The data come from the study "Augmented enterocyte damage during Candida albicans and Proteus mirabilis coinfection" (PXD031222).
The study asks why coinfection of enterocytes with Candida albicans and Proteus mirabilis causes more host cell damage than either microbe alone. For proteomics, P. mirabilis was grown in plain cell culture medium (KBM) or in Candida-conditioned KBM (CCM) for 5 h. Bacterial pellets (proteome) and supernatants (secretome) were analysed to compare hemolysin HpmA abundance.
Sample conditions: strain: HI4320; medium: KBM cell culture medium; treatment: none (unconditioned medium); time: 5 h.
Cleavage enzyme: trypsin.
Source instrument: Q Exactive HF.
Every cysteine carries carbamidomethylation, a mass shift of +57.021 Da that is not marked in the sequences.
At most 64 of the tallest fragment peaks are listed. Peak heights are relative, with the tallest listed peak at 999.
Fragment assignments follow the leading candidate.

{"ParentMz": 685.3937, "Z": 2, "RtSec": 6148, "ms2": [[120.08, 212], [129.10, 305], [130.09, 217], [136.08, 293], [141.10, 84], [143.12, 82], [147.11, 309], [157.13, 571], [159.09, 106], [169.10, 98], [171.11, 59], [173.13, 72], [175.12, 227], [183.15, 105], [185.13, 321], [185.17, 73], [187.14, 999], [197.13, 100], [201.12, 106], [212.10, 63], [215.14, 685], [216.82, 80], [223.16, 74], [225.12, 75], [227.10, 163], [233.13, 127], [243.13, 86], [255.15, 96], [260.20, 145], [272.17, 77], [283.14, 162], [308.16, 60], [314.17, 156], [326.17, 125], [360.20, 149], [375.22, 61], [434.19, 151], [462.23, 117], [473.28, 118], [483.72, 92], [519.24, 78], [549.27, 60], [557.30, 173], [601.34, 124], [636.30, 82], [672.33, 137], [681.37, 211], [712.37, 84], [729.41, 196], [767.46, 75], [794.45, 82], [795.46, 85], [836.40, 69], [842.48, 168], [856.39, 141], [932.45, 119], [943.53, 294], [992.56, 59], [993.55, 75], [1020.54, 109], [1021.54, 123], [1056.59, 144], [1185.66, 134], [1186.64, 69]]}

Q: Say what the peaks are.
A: a2 at 157.13, y1 at 175.12, b2 at 185.13, b3 at 314.17, y3 at 360.20, y4 at 473.28, y5 at 601.34, y6-NH3 at 712.37, y7 at 842.48, y8 at 943.53, y10 at 1185.66

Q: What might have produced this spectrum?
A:
* AIELTLQQLGQR - 99%
Another precursor seems to contribute: TLVSLGYSSWEK (2+, m/z 685.35): y1 at 147.11, b2 at 215.14, y3 at 462.23, y4 at 549.27, y5 at 636.30, y7 at 856.39